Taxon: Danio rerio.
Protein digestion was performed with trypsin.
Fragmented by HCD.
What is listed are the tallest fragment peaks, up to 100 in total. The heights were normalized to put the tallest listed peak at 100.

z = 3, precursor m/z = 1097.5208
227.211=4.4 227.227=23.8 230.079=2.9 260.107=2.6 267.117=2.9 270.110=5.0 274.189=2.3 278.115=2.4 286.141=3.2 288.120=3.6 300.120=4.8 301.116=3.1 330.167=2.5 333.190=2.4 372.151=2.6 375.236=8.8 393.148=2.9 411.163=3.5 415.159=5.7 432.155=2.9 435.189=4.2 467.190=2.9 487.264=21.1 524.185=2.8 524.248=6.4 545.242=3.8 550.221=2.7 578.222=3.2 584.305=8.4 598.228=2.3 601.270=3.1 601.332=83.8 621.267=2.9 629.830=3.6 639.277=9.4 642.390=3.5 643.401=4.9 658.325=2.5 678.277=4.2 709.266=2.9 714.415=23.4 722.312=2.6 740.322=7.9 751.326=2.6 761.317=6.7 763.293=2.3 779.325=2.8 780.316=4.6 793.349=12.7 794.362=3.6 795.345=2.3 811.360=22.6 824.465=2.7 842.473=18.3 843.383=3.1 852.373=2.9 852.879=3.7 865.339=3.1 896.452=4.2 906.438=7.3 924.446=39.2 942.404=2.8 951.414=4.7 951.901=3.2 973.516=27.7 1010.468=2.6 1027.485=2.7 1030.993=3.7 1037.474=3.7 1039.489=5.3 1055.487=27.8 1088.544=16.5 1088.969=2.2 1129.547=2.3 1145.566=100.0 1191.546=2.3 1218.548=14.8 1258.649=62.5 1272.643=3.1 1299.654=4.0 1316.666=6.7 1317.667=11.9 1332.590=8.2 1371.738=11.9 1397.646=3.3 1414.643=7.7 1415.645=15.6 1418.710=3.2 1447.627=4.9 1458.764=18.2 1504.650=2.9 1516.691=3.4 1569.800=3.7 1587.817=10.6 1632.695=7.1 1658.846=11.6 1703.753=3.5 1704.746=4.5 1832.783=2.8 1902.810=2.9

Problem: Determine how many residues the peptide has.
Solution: Peptide length = 30 residues.

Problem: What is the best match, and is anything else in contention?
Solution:
  GHSELDTALMYNDGQAESIIGDMQLPETVR [very strong]

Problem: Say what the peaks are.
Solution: 230.079: int(ND) | 260.107: int(MQ) | 270.110: int(DTA-H2O) | 274.189: y2 | 278.115: int(YN) | 286.141: int(IGD) | 288.120: int(DTA) | 301.116: int(DGQ) | 330.167: int(SEL) | 372.151: int(DGQA) | 375.236: y3 | 393.148: b4-H2O | 411.163: b4 | 415.159: int(NDGQ) | 432.155: int(GDMQ) | 487.264: y8(2+) | 524.185: int(MYND) | 524.248: b5 | 584.305: y5-NH3 | 601.332: y5 | 621.267: b6-H2O | 629.830: y11(2+) | 639.277: b6 | 714.415: y6 | 722.312: b7-H2O | 740.322: b7 | 793.349: b8-H2O | 811.360: b8 | 824.465: y7-H2O | 842.473: y7 | 852.373: b16(2+) | 852.879: b16(2+) M+1 | 896.452: a9 | 906.438: b9-H2O | 924.446: b9 | 951.414: b18-H2O(2+) | 951.901: b18-NH3(2+) | 973.516: y8 | 1027.485: a10 | 1037.474: b10-H2O | 1055.487: b10 | 1088.544: y9 | 1145.566: y10 | 1218.548: b11 | 1258.649: y11 | 1332.590: b12 | 1371.738: y12 | 1447.627: b13 | 1458.764: y13 | 1504.650: b14 | 1569.800: y14-H2O | 1587.817: y14 | 1632.695: b15 | 1658.846: y15 | 1703.753: b16 | 1704.746: b16 M+1 | 1832.783: b17 | 1902.810: b18-NH3

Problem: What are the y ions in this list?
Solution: y2, y3, y5, y6, y7, y8, y9, y10, y11, y12, y13, y14 and y15.

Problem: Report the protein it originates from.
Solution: Aflatoxin B1 aldehyde reductase member 3 (akr7a3, Q6DHD5), residues 36 to 65.

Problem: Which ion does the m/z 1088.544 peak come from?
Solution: Ion: y9. m/z: 1088.544. Corresponds to the last 9 residues (DMQLPETVR), charge 1+.